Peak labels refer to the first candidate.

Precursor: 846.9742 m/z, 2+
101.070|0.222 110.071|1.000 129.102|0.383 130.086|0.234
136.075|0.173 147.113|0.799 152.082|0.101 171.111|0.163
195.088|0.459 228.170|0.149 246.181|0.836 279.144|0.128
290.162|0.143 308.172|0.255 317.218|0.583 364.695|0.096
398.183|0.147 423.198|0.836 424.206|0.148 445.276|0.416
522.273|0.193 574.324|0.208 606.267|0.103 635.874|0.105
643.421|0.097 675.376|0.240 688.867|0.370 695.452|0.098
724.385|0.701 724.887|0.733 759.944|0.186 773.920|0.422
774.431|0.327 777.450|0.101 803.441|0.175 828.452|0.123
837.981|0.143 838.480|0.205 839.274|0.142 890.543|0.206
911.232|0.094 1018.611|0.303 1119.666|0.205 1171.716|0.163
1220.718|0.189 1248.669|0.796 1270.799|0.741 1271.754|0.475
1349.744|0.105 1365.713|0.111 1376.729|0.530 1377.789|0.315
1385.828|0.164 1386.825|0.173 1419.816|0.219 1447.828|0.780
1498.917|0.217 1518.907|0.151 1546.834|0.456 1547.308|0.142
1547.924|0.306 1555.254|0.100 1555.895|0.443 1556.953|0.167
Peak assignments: {"y1 +K": 147.11, "y2 +V": 246.18, "y3 +A": 317.22, "y4 +Q": 445.28, "y5 +E": 574.32, "y11^2": 635.87, "b2 +HG": 195.09, "b3 +I": 308.17, "b4 +D": 423.20, "b11": 1248.67, "b12 +Q": 1376.73, "b12^2": 688.87, "b13^2 +A": 724.39, "b14 +V": 1546.83, "b14^2": 773.92, "y1-H2O": 129.10, "y1-NH3": 130.09, "y2-H2O": 228.17, "b3-H2O": 290.16, "int GI": 171.11, "imm Q": 101.07, "imm H": 110.07, "b13^2+i": 724.89}
Assignment: HGIDVRVLQTEQAVK
Chance of being right: 0.99
Modified residues: none | Molecular formula: C73H125N23O23 | Calculated mass: 1691.9319 Da | Mass error: +1.2 ppm | Protein match: Mth938 domain-containing protein (AAMDC, Q9H7C9) | Location: 88-102 | Species: Homo sapiens | Observed mass: 1691.934 Da | Residues whose order the peaks leave open: H1-G2, V5-T10

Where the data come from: The sample originates from Homo sapiens. Proteins were cut into peptides with trypsin. The peptide ions were fragmented by HCD.